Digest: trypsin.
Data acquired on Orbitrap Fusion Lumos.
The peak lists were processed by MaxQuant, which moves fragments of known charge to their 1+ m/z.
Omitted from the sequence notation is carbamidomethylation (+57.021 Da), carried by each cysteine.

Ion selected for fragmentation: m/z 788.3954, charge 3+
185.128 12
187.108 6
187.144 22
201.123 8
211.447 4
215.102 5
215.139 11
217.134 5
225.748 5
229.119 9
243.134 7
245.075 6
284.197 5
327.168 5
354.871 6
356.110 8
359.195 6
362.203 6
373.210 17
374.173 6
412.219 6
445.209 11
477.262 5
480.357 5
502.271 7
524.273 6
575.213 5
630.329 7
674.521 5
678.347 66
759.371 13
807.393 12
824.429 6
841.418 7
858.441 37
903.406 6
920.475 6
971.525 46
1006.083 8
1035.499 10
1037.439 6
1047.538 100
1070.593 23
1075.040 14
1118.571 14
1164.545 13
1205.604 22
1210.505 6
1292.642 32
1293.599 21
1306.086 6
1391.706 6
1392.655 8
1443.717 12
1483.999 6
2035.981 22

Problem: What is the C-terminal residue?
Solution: It is lysine (K).

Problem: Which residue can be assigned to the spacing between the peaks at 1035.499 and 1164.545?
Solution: For a gap of 129.046, the match is glutamate (E), with residue mass 129.043.

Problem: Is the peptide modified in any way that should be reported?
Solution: The answer is no.

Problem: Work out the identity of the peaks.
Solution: 678.347 -> y(6), 807.393 -> y(7) +E, 920.475 -> y(8) +L, 1035.499 -> y(9) +D, 1164.545 -> y(10) +E, 1293.599 -> y(11) +E, 1392.655 -> y(12) +V, 502.271 -> b(4), 630.329 -> b(5) +Q, 759.371 -> b(6) +E, 858.441 -> b(7) +V, 971.525 -> b(8) +I, 1070.593 -> b(9) +V, 1443.717 -> b(12) +EED, 841.418 -> b(7)-NH3, 477.262 -> b(8)-H2O++, 374.173 -> internal EMI, 445.209 -> internal PFEA

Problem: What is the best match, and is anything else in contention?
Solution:
- KEMIQEVIVEEDLEPFEASK: firm, 99%

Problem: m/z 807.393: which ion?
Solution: m/z 807.393 is due to y(7), that is, the last 7 residues (EPFEASK), charge 1+.

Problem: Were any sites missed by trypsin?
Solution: 1, located after K1.

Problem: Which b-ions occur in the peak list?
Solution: b4, b5, b6, b7, b8, b9 and b12.